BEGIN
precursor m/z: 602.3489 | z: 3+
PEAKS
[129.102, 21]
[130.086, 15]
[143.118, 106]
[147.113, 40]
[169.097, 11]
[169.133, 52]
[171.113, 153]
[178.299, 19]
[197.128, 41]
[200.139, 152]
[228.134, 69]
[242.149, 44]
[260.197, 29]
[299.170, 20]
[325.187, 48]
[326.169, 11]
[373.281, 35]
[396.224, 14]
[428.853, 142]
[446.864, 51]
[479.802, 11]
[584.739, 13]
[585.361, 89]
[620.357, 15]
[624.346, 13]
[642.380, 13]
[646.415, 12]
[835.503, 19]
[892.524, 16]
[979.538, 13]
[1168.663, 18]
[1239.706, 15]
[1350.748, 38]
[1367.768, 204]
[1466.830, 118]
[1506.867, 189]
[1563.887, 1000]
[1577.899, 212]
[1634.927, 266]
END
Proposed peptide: GLAPVQAYLH(+57.02)IPDIIK
Reliability: 0.65
Lower-ranked matches: GLAPVQAYLHIPD(+57.02)IIK (0.05)
Explained peaks under the best match: y1 (147.113), y2 (260.197), y3 (373.281), y5 (585.361), y7 (892.524), y9 (1168.663), y10 (1239.706), y10++ (620.357), y11 (1367.768), y12 (1466.830), y13 (1563.887), y14 (1634.927), b2 (171.113), b3 (242.149), y1-H2O (129.102), y1-NH3 (130.086), y11-NH3 (1350.748), a2 (143.118), internal AP (169.097), internal PV-CO (169.133), internal PV (197.128), internal VQ-CO (200.139), internal VQ (228.134), internal VQA (299.170), internal PVQ (325.187), internal IPD (326.169), internal APVQ (396.224)

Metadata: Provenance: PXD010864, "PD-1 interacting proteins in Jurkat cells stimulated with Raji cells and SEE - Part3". Species of origin: Homo sapiens. Proteolysis: trypsin. Mass spectrometer: Orbitrap Fusion Lumos. Note that fragments of known charge are reported as if singly charged.